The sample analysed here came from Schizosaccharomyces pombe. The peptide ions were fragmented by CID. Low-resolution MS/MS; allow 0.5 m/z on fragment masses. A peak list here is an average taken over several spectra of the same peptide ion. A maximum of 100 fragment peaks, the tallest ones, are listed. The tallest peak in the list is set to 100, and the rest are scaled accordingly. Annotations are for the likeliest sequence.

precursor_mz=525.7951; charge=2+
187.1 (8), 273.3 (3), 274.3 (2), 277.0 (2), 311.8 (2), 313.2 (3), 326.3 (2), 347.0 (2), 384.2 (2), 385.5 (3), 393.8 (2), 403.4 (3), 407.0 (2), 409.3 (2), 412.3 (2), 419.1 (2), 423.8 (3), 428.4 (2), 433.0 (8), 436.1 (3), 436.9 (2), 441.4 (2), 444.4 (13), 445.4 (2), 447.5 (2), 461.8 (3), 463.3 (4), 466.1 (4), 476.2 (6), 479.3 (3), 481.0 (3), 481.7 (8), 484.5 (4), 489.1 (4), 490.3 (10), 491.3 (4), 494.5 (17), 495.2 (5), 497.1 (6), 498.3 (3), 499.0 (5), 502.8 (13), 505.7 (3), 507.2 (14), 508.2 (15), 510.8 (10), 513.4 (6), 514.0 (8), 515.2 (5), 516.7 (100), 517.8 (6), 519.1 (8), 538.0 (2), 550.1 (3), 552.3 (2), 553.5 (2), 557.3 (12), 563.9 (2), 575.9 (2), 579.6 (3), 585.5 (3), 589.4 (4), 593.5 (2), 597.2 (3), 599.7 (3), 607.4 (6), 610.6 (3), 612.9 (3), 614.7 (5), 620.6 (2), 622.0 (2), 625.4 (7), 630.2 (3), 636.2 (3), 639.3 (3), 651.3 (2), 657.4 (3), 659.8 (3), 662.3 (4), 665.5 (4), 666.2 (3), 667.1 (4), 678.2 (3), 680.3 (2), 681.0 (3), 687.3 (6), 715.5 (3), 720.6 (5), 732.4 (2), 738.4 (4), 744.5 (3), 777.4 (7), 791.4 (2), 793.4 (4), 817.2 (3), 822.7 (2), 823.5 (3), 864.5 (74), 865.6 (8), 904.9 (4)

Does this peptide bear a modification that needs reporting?
No reportable modification.

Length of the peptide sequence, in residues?
Peptide length = 10 residues.

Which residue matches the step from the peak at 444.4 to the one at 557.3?
The two peaks differ by 112.9; this matches leucine or isoleucine (L/I), residue mass 113.1.

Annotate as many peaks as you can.
b2: 187.1
b4-H2O: 313.2
y4: 444.4
y4 iso1: 445.4
b5-H2O: 476.2
b5: 494.5
precursor-H2O^2+: 516.7
y5: 557.3
b6-H2O: 589.4
b6: 607.4
y7: 777.4
y8: 864.5
y8 iso1: 865.6

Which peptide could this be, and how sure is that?
SVSGYLPLSK, probability 99%

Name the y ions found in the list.
y4, y5, y7 and y8.

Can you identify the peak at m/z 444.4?
Assignment for m/z 444.4: y4, i.e. the last 4 residues (PLSK), charge 1+.

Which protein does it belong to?
Protein MON2 homolog (mon2, Q09853), residues 1546 to 1555.

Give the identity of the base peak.
You are looking at precursor-H2O^2+ at m/z 516.7, which corresponds to the whole peptide after loss of water.